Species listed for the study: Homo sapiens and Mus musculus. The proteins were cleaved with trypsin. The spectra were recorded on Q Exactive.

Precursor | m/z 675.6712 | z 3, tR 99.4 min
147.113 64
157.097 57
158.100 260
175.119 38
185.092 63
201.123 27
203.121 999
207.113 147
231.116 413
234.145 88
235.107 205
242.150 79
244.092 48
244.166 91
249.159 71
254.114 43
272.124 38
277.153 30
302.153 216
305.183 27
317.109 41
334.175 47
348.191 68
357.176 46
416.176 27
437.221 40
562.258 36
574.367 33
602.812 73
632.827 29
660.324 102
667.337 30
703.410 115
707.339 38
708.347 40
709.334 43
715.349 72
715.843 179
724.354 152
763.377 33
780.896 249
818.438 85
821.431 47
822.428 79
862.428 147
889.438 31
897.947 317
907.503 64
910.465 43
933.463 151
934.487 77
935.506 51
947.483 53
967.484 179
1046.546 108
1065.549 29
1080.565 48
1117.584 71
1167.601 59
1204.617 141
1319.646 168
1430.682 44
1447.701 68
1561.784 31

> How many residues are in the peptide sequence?
A total of 18 residues.

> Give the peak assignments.
y1 147.113, y4-NH3^2 201.123, a2 203.121, internal AY-CO 207.113, b2 231.116, y2 234.145, internal AY 235.107, internal LQ 242.150, internal QD 244.092, internal YL-CO 249.159, internal YL 277.153, b3 302.153, y3 305.183, internal VAY 334.175, internal AYL 348.191, internal LQD 357.176, y5 574.367, y11^2 602.812, y12^2 660.324, y6 703.410, y13-H2O^2 715.349, y13-NH3^2 715.843, y13^2 724.354, y14^2 780.896, y7 818.438, y15^2 862.428, y16-NH3^2 889.438, y16^2 897.947, y8 933.463, y17^2 947.483, y9 1046.546, y10 1117.584, y11 1204.617, y12 1319.646, y13-NH3 1430.682, y13 1447.701

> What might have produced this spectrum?
MVAYLQDSALDDERLASK
How sure: 0.99